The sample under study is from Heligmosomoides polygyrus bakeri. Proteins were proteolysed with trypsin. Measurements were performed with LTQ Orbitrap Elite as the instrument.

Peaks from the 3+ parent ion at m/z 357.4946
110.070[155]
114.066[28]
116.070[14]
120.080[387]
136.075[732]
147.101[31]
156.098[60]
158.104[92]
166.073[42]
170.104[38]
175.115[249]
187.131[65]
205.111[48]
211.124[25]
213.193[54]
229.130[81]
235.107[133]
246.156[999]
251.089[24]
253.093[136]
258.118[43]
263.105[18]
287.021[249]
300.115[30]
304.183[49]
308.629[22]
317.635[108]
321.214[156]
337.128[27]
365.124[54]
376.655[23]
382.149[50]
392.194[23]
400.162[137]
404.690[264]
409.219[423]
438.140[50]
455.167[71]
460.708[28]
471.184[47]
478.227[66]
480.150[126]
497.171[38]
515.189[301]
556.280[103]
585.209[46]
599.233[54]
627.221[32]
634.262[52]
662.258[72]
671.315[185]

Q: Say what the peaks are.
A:
110.070	Imm-H
120.080	Imm-F
136.075	Imm-Y
205.111	y3^2
229.130	y2-NH3
235.107	a2
246.156	y2
253.093	int(HD)
263.105	b2
382.149	b3-H2O
392.194	y3-NH3
400.162	b3
404.690	y6^2
409.219	y3
478.227	y7^2
515.189	b4
634.262	a5
662.258	b5
671.315	y5

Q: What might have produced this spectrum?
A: DFHDFYAR 0.99